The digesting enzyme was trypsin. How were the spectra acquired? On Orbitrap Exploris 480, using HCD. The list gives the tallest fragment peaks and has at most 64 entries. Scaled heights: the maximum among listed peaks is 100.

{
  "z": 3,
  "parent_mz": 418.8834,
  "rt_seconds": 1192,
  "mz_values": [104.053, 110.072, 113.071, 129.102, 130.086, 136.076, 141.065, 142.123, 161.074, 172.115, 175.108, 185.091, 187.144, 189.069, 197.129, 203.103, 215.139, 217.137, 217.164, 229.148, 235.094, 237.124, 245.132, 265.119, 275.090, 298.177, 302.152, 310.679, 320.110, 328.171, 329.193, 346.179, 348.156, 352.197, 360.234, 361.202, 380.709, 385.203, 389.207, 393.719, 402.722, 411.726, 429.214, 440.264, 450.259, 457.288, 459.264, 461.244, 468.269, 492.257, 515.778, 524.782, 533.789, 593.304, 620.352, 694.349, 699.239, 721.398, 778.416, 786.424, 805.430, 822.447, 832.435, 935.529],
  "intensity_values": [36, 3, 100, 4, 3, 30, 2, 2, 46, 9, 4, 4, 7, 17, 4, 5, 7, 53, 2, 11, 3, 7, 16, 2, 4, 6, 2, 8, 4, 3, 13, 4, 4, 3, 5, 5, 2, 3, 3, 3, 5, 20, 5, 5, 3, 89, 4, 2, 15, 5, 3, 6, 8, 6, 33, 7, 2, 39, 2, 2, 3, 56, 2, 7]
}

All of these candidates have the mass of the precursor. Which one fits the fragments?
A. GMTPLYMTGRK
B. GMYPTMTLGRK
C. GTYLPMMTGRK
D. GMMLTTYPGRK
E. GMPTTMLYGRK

The answer is GMMLTTYPGRK, option D. Ion types: b and y; matched: 3 for A, 3 for B, 1 for C, 14 for D and 3 for E.

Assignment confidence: 99%
Peak identities: 104.05 = imm(M), 129.10 = y1-H2O, 130.09 = y1-NH3, 136.08 = imm(Y), 161.07 = a2, 175.11 = int TT-CO, 185.09 = int TT-H2O, 187.14 = int LT-CO, 189.07 = b2, 197.13 = int LT-H2O, 203.10 = int TT, 215.14 = int LT, 217.14 = int ML-CO, 229.15 = y4(2+), 237.12 = int TY-CO, 245.13 = int ML, 265.12 = int TY, 310.68 = y5(2+), 320.11 = b3, 328.17 = int MLT-H2O, 346.18 = int MLT, 352.20 = y6-H2O(2+), 360.23 = y3, 361.20 = y6(2+), 402.72 = y7-H2O(2+), 411.73 = y7(2+), 440.26 = y4-NH3, 457.29 = y4, 459.26 = y8-H2O(2+), 468.27 = y8(2+), 524.78 = y9-H2O(2+), 533.79 = y9(2+), 620.35 = y5, 721.40 = y6, 822.45 = y7, 935.53 = y8